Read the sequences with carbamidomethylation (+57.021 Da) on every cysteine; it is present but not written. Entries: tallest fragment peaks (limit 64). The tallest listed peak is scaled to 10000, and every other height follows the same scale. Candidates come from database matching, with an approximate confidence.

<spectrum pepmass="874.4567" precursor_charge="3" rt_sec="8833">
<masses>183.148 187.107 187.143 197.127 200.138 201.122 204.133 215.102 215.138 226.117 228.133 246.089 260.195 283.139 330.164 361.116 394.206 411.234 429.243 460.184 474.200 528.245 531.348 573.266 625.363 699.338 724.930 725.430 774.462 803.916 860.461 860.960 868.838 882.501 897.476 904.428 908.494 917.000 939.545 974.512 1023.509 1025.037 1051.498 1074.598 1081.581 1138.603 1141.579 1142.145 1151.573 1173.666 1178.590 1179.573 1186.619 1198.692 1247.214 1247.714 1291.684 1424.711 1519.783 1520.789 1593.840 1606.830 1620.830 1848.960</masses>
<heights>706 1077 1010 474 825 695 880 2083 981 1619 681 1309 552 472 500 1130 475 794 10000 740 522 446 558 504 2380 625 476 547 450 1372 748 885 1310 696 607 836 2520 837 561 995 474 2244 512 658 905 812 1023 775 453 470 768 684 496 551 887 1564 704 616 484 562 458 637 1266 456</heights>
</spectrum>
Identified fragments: 187.107 [a2], 187.143 [LT-CO internal], 197.127 [PV internal], 200.138 [NL-CO internal], 204.133 [y2], 215.102 [b2], 215.138 [LT internal], 226.117 [PQ internal], 228.133 [NL internal], 246.089 [MN internal], 283.139 [PQG internal], 330.164 [LTD internal], 361.116 [DMN internal], 411.234 [y4-H2O], 429.243 [y4], 460.184 [b4], 474.200 [DMNL internal], 573.266 [b5], 625.363 [y6], 803.916 [y14²⁺], 860.461 [y15²⁺], 860.960 [y15²⁺+i], 908.494 [y8], 917.000 [y16²⁺], 974.512 [y17²⁺], 1025.037 [y18²⁺], 1081.581 [y19²⁺], 1138.603 [y20²⁺], 1424.711 [b13-H2O], 1606.830 [y14]
Peptide candidates: {"VDMNLTDLLGELQRDPWPVPQGK": "strong"}
Share of listed intensity explained: 64% | Bond coverage: 12 of 22 | Protein match: Protein transport protein SEC23 (SEC23B, A0A671TXD4) | Organism: Sparus aurata | Measured neutral mass: 2620.348 Da | Residues whose order the peaks leave open: V1-D2, G10-D15, P16-W17, P18-V19, P20-Q21, G22-K23

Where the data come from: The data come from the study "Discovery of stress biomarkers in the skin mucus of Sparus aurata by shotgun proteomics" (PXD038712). This sample is of Sparus aurata origin. Cleavage enzyme: trypsin. For these measurements the instrument was Q Exactive.